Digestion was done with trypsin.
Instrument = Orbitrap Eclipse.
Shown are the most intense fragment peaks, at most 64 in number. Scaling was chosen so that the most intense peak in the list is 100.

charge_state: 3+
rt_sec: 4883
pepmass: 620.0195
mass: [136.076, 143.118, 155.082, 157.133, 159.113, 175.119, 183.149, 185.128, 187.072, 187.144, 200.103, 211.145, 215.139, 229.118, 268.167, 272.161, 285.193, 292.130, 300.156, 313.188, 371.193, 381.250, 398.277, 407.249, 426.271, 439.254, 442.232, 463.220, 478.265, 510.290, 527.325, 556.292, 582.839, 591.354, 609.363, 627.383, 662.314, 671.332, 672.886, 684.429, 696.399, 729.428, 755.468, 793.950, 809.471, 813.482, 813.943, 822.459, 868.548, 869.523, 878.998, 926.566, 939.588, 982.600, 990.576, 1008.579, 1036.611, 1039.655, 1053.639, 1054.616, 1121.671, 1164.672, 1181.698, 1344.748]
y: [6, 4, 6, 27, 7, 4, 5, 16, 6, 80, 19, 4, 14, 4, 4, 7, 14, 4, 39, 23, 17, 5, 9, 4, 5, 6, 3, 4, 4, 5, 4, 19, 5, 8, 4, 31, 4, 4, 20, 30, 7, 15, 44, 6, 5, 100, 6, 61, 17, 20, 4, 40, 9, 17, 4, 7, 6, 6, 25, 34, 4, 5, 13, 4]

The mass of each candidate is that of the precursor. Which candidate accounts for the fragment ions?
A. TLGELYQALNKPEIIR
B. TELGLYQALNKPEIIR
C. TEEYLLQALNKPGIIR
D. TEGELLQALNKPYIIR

Option A. Number of matched b and y ions: 15 for A, 13 for B, 2 for C and 2 for D.

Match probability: 99%
Peak labels:
- a2, 187.144
- y14²⁺, 822.459
- internal LGE, 300.156
- y5, 627.383
- internal AL-CO, 157.133
- y9, 1053.639
- internal QAL, 313.188
- y7, 869.523
- y11²⁺, 672.886
- internal QA, 200.103
- y8, 982.600
- internal AL, 185.128
- y12²⁺, 729.428
- b2, 215.139
- y10, 1181.698
- y10²⁺, 591.354
- b3, 272.161
- y14-NH3²⁺, 813.943
- internal GE, 187.072
- immonium Y, 136.076
- y13²⁺, 793.950
- y9-NH3, 1036.611
- y10-NH3²⁺, 582.839
- y10-NH3, 1164.672
- y15²⁺, 878.998
- internal YQ, 292.130
- y9²⁺, 527.325
- y1, 175.119
- internal GELY, 463.220